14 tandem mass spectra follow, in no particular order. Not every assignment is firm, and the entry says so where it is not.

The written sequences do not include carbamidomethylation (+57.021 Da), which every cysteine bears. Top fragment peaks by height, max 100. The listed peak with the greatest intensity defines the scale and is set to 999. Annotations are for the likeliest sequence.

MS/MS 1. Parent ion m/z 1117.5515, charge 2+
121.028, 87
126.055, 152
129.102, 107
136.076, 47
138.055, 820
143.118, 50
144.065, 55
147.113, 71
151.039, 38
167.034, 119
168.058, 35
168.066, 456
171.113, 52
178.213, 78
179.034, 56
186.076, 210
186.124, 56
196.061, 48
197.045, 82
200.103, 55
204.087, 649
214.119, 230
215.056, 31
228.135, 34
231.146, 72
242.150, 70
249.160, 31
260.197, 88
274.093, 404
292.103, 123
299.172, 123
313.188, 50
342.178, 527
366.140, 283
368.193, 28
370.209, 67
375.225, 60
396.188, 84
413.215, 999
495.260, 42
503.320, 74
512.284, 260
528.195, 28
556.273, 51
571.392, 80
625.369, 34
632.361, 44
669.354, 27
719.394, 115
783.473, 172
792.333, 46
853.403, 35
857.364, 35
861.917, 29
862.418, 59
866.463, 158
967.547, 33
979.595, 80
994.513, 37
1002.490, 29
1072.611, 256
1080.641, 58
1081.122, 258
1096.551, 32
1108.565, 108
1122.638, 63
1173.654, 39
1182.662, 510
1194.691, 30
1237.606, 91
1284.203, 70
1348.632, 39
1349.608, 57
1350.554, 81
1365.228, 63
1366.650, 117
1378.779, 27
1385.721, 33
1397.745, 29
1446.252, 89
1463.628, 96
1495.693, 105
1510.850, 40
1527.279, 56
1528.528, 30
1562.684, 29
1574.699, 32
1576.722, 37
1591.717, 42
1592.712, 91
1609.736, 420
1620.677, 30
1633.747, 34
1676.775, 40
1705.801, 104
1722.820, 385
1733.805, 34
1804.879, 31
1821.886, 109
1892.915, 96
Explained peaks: 147.11 (y1) | 260.20 (y2) | 375.23 (y3) | 503.32 (y4) | 632.36 (y5) | 719.39 (y6) | 866.46 (y7) | 994.51 (y8) | 1108.57 (y9) | 1237.61 (y10) | 1366.65 (y11) | 1495.69 (y12) | 1609.74 (y13) | 1722.82 (y14) | 861.92 (y14^2) | 1821.89 (y15) | 1892.92 (y16) | 129.10 (y1-18) | 1348.63 (y11-18) | 1591.72 (y13-18) | 1592.71 (y13-17) | 1705.80 (y14-17) | 853.40 (y14-17^2) | 1804.88 (y15-17) | 1002.49 (y17-18^2) | 862.42 (y14^2 M+1)
Interpretation: (ac)-GIQ(deam)AVINEEENQFSEKDLK - probable, 90%
Formula: C96H152N24O37
Calculated monoisotopic mass: 2233.0750 Da
Bonds covered: 16 of 18

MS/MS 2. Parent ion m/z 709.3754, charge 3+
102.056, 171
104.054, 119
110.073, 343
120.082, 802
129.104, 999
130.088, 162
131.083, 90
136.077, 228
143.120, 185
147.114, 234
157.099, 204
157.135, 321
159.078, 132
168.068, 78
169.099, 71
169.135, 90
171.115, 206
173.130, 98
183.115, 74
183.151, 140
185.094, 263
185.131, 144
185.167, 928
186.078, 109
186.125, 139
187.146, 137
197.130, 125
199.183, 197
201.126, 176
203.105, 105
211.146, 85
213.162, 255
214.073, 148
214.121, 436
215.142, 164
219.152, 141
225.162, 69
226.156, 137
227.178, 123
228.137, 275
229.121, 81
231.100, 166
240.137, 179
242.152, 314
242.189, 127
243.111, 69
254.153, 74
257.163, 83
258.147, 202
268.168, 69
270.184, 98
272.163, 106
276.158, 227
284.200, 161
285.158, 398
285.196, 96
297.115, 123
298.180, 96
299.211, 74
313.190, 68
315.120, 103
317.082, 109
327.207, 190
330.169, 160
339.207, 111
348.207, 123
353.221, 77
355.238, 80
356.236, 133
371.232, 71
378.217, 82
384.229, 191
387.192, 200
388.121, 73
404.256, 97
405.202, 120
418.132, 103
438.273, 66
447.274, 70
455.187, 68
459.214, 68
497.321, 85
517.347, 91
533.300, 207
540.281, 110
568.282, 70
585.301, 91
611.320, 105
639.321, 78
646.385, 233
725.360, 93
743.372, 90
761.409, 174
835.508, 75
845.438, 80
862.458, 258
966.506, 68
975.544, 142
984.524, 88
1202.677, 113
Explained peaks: no ion series assigned
Interpretation: no reliable match

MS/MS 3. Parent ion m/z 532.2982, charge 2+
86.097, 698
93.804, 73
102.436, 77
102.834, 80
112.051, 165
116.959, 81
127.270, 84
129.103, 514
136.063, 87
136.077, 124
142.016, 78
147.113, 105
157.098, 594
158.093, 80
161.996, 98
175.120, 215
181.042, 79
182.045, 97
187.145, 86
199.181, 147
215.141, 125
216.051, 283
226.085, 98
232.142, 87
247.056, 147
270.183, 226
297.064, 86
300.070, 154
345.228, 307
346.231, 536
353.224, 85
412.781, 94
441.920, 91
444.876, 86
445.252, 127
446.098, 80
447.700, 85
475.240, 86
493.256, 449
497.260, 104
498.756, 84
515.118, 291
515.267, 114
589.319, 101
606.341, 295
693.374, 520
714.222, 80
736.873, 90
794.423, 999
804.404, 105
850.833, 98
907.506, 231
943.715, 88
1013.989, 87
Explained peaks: no ion series assigned
Interpretation: unknown

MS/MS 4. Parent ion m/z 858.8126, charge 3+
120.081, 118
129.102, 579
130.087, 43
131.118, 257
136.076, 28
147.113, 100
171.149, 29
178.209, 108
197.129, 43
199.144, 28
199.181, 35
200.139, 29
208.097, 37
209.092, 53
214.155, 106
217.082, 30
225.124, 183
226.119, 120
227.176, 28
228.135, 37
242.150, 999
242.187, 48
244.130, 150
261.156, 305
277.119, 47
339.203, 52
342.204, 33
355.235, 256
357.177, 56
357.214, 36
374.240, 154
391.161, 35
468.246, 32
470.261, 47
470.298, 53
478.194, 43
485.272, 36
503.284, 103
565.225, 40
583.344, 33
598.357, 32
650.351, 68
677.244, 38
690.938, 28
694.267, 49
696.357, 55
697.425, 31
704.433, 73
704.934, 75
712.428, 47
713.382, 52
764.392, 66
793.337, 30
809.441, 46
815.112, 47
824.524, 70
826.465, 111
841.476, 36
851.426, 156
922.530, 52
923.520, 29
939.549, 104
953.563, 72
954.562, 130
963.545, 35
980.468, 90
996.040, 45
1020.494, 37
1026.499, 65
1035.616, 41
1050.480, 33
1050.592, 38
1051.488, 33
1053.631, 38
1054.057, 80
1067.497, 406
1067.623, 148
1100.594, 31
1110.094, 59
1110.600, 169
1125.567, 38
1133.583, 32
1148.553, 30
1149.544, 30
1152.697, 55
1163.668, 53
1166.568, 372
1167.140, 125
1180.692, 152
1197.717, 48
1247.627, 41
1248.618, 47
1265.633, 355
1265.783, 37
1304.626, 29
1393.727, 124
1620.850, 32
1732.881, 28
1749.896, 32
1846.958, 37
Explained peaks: 147.11 (y1) | 261.16 (y2) | 374.24 (y3) | 503.28 (y4) | 650.35 (y5) | 764.39 (y6) | 851.43 (y7) | 980.47 (y8) | 1067.50 (y9) | 1166.57 (y10) | 1265.63 (y11) | 1393.73 (y12) | 1620.85 (y14) | 1749.90 (y15) | 996.04 (y17^2) | 1110.09 (y19^2) | 242.15 (b2) | 355.24 (b3) | 583.34 (b5) | 824.52 (b7) | 953.56 (b8) | 1067.62 (b9) | 1180.69 (b10) | 704.43 (b12^2) | 1100.59 (b19^2) | 129.10 (y1-18) | 130.09 (y1-17) | 244.13 (y2-17) | 357.21 (y3-17) | 485.27 (y4-18) | 1050.48 (y9-17) | 1148.55 (y10-18) | 1149.54 (y10-17) | 1247.63 (y11-18) | 1248.62 (y11-17) | 1732.88 (y15-17) | 225.12 (b2-17) | 1050.59 (b9-17) | 1163.67 (b10-17) | 214.16 (a2) | 1152.70 (a10) | 171.15 (internal VV-28) | 199.14 (internal VV) | 199.18 (internal IL-28) | 200.14 (internal NL-28) | 217.08 (internal SE) | 227.18 (internal IL) | 228.14 (internal NL) | 242.19 (internal KL) | 277.12 (internal FE) | 342.20 (internal ILD) | 357.18 (internal LEN) | 391.16 (internal NFE) | 470.26 (internal QILD) | 470.30 (internal ILDK) | 478.19 (internal ESNF) | 120.08 (immonium F) | 704.93 (b12^2 M+1) | 954.56 (b8 M+1) | 1051.49 (y9-17 M+1) | 1110.60 (y19^2 M+1)
Interpretation: LQILDKLENLKVVSESNFEINK selected as M+1 - probable, 90%
Formula: C115H193N29O37
Calculated monoisotopic mass: 2572.4112 Da
Bonds covered: 18 of 21

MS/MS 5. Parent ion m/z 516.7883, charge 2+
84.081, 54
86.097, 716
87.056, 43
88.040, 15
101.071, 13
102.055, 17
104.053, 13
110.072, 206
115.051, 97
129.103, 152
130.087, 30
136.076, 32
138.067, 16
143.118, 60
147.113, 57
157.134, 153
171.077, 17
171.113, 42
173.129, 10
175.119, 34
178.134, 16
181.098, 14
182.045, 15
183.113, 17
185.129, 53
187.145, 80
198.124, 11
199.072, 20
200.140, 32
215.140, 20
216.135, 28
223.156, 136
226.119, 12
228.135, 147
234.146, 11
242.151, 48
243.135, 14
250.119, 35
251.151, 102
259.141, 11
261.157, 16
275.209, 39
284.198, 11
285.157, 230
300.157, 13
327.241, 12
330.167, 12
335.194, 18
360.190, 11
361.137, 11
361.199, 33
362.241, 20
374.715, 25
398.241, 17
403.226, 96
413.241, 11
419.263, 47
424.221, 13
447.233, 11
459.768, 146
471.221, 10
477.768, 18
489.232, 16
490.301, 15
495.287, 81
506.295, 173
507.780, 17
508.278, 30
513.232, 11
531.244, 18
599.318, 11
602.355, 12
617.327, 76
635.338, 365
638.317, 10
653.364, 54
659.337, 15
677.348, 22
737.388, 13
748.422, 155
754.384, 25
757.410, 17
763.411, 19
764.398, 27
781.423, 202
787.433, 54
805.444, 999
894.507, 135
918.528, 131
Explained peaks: 748.42 (y6) | 374.72 (y6^2) | 805.44 (y7) | 403.23 (y7^2) | 918.53 (y8) | 459.77 (y8^2) | 228.14 (b2) | 285.16 (b3) | 215.14 (y2-64) | 330.17 (y3-64) | 489.23 (y4-18) | 198.12 (b4-18^2) | 87.06 (a1) | 200.14 (a2) | 507.78 (parent-18^2) | 508.28 (parent-17^2) | 143.12 (internal IG-28) | 171.11 (internal IG) | 84.08 (immonium K-17) | 86.10 (immonium L/I) | 104.05 (immonium M)
Interpretation: NIGKILN(deam)M(ox)L - likely, 70%; or NIGIKLN(deam)M(ox)L - unlikely, 5%
Two adjacent residues could be the other way round.

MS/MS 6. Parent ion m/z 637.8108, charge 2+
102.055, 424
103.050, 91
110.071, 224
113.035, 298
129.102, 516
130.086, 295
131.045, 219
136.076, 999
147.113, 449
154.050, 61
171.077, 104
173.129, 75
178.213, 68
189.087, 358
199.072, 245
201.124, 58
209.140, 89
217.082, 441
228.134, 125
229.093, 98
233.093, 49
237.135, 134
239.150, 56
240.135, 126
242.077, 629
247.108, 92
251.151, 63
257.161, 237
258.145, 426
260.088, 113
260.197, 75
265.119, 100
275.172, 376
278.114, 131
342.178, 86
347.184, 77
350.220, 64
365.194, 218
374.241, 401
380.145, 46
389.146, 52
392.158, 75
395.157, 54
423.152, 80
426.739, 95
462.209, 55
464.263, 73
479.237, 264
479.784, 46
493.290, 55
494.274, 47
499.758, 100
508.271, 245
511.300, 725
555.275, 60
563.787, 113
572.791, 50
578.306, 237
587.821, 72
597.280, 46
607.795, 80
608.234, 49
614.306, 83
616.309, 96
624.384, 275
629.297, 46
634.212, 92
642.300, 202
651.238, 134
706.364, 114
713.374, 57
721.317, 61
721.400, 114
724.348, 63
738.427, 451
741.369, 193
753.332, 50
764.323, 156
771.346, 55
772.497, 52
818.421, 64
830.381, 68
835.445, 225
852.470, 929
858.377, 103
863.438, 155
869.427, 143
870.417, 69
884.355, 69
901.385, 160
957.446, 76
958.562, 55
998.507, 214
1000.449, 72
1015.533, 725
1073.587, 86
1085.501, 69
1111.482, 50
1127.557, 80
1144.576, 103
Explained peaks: 147.11 (y1) | 275.17 (y2) | 374.24 (y3) | 511.30 (y4) | 624.38 (y5) | 738.43 (y6) | 852.47 (y7) | 426.74 (y7^2) | 1015.53 (y8) | 508.27 (y8^2) | 1144.58 (y9) | 572.79 (y9^2) | 129.10 (y1-18) | 130.09 (y1-17) | 257.16 (y2-18) | 258.15 (y2-17) | 493.29 (y4-18) | 494.27 (y4-17) | 721.40 (y6-17) | 835.45 (y7-17) | 998.51 (y8-17) | 499.76 (y8-17^2) | 563.79 (y9-18^2) | 102.06 (a1) | 209.14 (internal HV-28) | 228.13 (internal NL) | 229.09 (internal NN) | 237.14 (internal HV) | 251.15 (internal LH) | 278.11 (internal YN) | 342.18 (internal NNL) | 350.22 (internal LHV) | 365.19 (internal NLH) | 392.16 (internal YNN) | 464.26 (internal NLHV) | 479.24 (internal NNLH) | 110.07 (immonium H) | 136.08 (immonium Y)
Interpretation: (ac)-SEYNNLHVQK selected as M+1 - probable, 90%
Formula: C55H84N16O19
Calculated monoisotopic mass: 1272.6099 Da
Bonds covered: 9 of 9

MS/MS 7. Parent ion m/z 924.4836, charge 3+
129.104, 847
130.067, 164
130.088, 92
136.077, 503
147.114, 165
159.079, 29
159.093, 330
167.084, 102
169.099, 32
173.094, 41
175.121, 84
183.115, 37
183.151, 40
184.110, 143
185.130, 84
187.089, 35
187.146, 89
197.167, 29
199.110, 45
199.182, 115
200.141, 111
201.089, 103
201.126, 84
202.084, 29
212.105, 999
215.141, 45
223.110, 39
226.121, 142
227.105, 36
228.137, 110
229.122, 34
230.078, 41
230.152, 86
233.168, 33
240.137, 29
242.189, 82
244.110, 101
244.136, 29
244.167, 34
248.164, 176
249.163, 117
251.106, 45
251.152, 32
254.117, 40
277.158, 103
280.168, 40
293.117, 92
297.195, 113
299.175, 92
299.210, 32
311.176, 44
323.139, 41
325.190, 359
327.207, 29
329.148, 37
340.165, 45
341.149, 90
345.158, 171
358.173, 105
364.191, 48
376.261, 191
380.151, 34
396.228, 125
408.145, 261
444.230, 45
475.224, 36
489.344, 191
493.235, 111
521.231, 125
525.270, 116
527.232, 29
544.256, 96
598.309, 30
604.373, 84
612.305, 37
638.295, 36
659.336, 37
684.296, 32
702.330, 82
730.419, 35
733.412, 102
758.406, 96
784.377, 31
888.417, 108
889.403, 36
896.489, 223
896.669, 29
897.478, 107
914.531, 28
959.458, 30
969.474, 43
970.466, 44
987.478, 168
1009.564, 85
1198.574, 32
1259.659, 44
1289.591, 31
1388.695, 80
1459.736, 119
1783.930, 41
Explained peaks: no ion series assigned
Interpretation: none found

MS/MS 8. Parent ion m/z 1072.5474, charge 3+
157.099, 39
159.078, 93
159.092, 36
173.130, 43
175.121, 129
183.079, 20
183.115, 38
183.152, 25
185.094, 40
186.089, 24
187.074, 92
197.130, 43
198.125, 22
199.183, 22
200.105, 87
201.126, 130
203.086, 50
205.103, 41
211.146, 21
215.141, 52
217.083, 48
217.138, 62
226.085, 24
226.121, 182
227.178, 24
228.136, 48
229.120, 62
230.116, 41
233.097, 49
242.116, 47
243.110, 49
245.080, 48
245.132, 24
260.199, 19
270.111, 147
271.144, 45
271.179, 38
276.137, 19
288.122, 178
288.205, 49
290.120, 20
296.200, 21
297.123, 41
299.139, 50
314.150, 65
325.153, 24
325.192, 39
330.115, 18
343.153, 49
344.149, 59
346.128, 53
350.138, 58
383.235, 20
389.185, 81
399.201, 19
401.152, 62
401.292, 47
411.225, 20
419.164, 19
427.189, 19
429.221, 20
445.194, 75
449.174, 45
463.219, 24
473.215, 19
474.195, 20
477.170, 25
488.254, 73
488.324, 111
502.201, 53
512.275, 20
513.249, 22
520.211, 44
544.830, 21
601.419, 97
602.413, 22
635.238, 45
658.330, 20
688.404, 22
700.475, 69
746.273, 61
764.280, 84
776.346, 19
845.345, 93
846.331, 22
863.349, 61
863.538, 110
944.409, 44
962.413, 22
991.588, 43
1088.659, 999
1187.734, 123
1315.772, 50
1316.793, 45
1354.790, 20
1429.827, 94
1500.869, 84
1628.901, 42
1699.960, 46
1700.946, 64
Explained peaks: 175.12 (y1) | 288.21 (y2) | 401.29 (y3) | 488.32 (y4) | 601.42 (y5) | 700.48 (y6) | 863.54 (y7) | 991.59 (y8) | 1088.66 (y9) | 544.83 (y9^2) | 1187.73 (y10) | 1315.77 (y11) | 1429.83 (y12) | 1500.87 (y13) | 1628.90 (y14) | 1699.96 (y15) | 271.18 (y2-17) | 863.35 (b7-17) | 230.12 (a2) | 271.14 (internal AQA) | 290.12 (internal AM(ox)A) | 314.15 (internal QAN) | 325.19 (internal QVP) | 389.19 (internal PQY) | 488.25 (internal VPQY) | 602.41 (y5 M+1) | 1316.79 (y11 M+1) | 1700.95 (y15 M+1)
Interpretation: (ac)-TNSILT(ph)QSAM(ox)AM(ox)IAQANQVPQYVLSLLR - possible, 50%; or (ac)-TNS(ph)ILTQSAM(ox)AM(ox)IAQANQVPQYVLSLLR - unlikely, 20%; or (ac)-TNSILTQS(ph)AM(ox)AM(ox)IAQANQVPQYVLSLLR - unlikely, 20%; or (ac)-T(ph)NSILTQSAM(ox)AM(ox)IAQANQVPQYVLSLLR - unlikely, 5%
The site of the modification is ambiguous.

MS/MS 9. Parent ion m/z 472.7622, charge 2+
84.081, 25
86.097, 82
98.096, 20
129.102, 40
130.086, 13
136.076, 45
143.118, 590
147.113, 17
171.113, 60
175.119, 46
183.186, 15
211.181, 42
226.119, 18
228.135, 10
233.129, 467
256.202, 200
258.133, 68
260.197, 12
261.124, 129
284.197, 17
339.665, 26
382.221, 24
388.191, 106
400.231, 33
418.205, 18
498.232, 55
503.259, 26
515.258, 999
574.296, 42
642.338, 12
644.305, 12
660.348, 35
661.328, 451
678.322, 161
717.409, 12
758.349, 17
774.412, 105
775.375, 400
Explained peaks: 175.12 (y1) | 661.33 (y5) | 774.41 (y6) | 171.11 (b1) | 284.20 (b2) | 644.31 (y5-17) | 143.12 (a1) | 256.20 (a2) | 84.08 (immonium K-17) | 86.10 (immonium L/I)
Interpretation: (ac)-KIKQ(deam)DNR - possible, 50%; or (ac)-KIKQDN(deam)R - possible, 45%
The site of the modification is ambiguous.

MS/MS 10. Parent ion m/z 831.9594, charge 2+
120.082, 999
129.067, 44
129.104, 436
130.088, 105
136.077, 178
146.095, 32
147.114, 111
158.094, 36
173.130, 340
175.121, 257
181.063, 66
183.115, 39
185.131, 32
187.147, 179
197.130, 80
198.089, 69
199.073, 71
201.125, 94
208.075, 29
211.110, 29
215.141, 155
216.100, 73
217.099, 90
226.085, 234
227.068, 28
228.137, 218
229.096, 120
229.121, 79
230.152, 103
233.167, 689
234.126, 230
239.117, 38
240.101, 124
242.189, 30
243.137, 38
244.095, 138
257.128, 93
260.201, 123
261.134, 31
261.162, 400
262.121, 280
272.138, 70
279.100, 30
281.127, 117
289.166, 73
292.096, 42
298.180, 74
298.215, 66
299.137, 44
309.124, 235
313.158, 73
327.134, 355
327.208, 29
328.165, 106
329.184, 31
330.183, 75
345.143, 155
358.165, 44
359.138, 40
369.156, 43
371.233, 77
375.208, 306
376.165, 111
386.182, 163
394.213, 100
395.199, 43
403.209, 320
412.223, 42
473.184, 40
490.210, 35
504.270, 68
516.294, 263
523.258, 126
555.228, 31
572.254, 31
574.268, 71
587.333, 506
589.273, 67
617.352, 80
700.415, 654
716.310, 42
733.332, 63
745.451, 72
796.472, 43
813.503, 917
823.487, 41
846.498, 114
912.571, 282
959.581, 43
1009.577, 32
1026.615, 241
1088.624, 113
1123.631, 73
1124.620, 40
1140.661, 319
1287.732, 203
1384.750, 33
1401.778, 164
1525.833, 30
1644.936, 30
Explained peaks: 175.12 (y1) | 289.17 (y2) | 403.21 (y3) | 516.29 (y4) | 587.33 (y5) | 700.42 (y6) | 813.50 (y7) | 912.57 (y8) | 1026.62 (y9) | 1140.66 (y10) | 1287.73 (y11) | 1401.78 (y12) | 261.16 (b2) | 375.21 (b3) | 158.09 (y1-17) | 272.14 (y2-17) | 386.18 (y3-17) | 796.47 (y7-17) | 1123.63 (y10-17) | 1384.75 (y12-17) | 504.27 (b4-18) | 733.33 (b6-17) | 233.17 (a2) | 185.13 (internal LA) | 228.14 (internal LN) | 229.10 (internal NN) | 234.13 (internal NF-28) | 262.12 (internal NF) | 298.22 (internal ILA) | 327.21 (internal NVI) | 328.17 (internal NNV) | 376.17 (internal NFN) | 490.21 (internal NFNN) | 120.08 (immonium F) | 1124.62 (y10-17 M+1)
Interpretation: FLNFNNVILAINNR selected as M+1 - probable, 90%
Formula: C76H120N22O20
Calculated monoisotopic mass: 1660.9049 Da
Bonds covered: 12 of 13

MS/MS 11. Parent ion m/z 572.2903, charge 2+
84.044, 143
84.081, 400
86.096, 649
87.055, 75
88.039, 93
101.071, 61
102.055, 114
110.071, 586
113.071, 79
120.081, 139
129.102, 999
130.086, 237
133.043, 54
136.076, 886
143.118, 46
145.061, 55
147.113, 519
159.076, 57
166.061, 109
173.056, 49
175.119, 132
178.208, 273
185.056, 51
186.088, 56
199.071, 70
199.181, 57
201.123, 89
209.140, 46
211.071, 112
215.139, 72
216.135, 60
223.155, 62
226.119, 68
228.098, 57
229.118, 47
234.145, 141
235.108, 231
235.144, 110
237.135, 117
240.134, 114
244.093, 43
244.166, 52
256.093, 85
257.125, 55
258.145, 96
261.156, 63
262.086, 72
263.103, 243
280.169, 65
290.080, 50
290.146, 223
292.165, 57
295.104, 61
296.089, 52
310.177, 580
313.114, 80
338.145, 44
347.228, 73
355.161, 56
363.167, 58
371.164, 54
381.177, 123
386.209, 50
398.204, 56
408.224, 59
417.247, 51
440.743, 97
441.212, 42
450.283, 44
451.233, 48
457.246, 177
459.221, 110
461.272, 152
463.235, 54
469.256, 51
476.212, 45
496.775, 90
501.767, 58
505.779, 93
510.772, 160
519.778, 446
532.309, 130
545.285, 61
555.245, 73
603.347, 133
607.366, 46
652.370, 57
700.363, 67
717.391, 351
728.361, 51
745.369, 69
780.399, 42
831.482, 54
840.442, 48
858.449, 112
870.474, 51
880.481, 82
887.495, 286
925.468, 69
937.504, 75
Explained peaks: 147.11 (y1) | 457.25 (y3) | 386.21 (y6^2) | 258.15 (b2) | 129.10 (y1-18) | 130.09 (y1-17) | 555.25 (y4-17) | 240.13 (b2-18) | 355.16 (b3-18) | 84.04 (immonium E-18) | 84.08 (immonium K-17) | 88.04 (immonium D) | 102.06 (immonium E) | 120.08 (immonium F) | 136.08 (immonium Y)
Interpretation: KEN(deam)KADYFK - probable, 90%
Formula: C52H78N12O17
Calculated monoisotopic mass: 1142.5608 Da
Bonds covered: 4 of 8

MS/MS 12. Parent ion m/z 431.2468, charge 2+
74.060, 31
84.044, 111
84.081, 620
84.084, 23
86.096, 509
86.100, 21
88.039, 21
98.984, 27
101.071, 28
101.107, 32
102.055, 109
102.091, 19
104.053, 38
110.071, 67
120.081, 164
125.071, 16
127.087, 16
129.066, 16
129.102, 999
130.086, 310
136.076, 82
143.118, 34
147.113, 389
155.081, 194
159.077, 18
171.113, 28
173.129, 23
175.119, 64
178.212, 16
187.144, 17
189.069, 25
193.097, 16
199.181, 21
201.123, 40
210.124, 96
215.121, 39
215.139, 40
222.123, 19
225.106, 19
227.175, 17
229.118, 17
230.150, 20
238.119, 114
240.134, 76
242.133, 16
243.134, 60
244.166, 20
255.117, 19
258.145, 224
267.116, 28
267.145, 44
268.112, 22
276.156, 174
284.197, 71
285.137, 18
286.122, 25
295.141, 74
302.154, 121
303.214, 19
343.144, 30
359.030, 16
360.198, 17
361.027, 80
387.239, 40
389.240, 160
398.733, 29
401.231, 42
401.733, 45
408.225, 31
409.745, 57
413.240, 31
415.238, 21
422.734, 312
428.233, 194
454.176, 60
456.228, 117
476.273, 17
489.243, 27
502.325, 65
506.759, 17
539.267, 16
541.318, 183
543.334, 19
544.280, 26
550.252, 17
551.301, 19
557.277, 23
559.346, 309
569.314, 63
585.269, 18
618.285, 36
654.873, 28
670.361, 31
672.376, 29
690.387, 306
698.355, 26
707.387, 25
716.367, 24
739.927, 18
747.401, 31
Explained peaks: no ion series assigned
Interpretation: not identified

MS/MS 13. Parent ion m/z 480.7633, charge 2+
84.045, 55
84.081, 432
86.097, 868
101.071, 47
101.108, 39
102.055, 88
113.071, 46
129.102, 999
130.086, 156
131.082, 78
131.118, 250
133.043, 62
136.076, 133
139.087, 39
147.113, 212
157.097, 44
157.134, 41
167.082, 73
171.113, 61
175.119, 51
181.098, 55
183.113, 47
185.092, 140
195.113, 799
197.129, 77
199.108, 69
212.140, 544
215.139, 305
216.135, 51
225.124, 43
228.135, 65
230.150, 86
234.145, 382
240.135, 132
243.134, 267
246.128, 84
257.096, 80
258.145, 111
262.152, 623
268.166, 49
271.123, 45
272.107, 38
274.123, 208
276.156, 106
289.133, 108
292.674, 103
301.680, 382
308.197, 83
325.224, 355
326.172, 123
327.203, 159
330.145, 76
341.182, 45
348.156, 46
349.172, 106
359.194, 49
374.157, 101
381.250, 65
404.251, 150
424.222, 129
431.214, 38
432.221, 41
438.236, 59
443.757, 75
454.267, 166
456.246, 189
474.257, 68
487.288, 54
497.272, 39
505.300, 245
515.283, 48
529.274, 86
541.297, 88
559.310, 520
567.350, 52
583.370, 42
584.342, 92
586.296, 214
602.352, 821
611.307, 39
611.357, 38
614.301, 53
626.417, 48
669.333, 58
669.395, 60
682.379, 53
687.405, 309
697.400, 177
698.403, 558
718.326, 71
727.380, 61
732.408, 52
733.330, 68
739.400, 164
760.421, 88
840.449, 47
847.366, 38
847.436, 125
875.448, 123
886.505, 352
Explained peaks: 147.11 (y1) | 234.15 (y2) | 349.17 (y3) | 559.31 (y5) | 687.41 (y6) | 847.44 (y7) | 424.22 (y7^2) | 274.12 (b2) | 727.38 (b6) | 129.10 (y1-18) | 130.09 (y1-17) | 216.14 (y2-18) | 541.30 (y5-18) | 669.40 (y6-18) | 246.13 (a2) | 326.17 (internal PLD) | 454.27 (internal KPLD) | 84.08 (immonium K-17) | 86.10 (immonium L/I) | 101.11 (immonium K) | 133.04 (immonium C(cam))
Interpretation: LCKPLDSK - confident, 99%
Formula: C41H73N11O13S
Calculated monoisotopic mass: 959.5110 Da
Bonds covered: 6 of 7

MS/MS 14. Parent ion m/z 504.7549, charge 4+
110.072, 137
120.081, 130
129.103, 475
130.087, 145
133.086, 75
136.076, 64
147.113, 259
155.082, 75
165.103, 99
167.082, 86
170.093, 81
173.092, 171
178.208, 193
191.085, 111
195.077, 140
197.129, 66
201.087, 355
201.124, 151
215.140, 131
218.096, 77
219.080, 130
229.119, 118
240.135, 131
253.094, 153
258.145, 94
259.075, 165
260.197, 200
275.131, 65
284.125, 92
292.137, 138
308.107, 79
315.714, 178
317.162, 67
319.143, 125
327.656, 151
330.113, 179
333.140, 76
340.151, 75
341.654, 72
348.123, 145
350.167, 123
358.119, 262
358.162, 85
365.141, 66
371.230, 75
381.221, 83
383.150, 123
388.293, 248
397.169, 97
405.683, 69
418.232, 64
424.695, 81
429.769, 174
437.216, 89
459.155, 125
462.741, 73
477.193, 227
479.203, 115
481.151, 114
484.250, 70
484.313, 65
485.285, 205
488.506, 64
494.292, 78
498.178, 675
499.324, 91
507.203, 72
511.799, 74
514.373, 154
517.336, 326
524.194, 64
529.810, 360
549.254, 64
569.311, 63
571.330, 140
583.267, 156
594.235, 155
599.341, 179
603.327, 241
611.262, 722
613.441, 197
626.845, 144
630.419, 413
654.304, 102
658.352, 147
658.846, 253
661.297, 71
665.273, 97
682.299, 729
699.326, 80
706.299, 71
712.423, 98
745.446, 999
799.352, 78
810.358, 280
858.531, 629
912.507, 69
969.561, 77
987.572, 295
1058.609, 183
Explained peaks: 147.11 (y1) | 260.20 (y2) | 388.29 (y3) | 517.34 (y4) | 630.42 (y5) | 315.71 (y5^2) | 745.45 (y6) | 858.53 (y7) | 429.77 (y7^2) | 987.57 (y8) | 494.29 (y8^2) | 1058.61 (y9) | 529.81 (y9^2) | 603.33 (y10^2) | 383.15 (b3) | 498.18 (b4) | 611.26 (b5) | 682.30 (b6) | 341.65 (b6^2) | 810.36 (b7) | 405.68 (b7^2) | 479.20 (b8^2) | 129.10 (y1-18) | 130.09 (y1-17) | 499.32 (y4-18) | 969.56 (y8-18) | 485.29 (y8-18^2) | 571.33 (y10-64^2) | 658.35 (y11-18^2) | 658.85 (y11-17^2) | 365.14 (b3-18) | 481.15 (b4-17) | 594.24 (b5-17) | 665.27 (b6-17) | 333.14 (b6-17^2) | 397.17 (b7-17^2) | 218.10 (a2) | 583.27 (a5) | 654.30 (a6) | 488.51 (parent-64^4) | 173.09 (internal AE-28) | 191.09 (internal M(ox)A-28) | 201.09 (internal AE) | 201.12 (internal DL-28) | 219.08 (internal M(ox)A) | 229.12 (internal DL) | 240.14 (internal EK-18) | 253.09 (internal HD) | 258.15 (internal EK) | 330.11 (internal M(ox)AE-18) | 340.15 (internal EID-18) | 348.12 (internal M(ox)AE) | 358.16 (internal EID) | 371.23 (internal LEK) | 437.22 (internal HDLA) | 484.31 (internal LEKI) | 110.07 (immonium H)
Interpretation: NMHDLAQM(ox)AEIDLEKIK selected as M+1 - confident, 99%
Formula: C85H143N23O29S2
Calculated monoisotopic mass: 2013.9863 Da
Bonds covered: 14 of 16

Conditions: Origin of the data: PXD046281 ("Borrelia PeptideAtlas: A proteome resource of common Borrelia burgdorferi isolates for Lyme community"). The sample was prepared from Borreliella burgdorferi. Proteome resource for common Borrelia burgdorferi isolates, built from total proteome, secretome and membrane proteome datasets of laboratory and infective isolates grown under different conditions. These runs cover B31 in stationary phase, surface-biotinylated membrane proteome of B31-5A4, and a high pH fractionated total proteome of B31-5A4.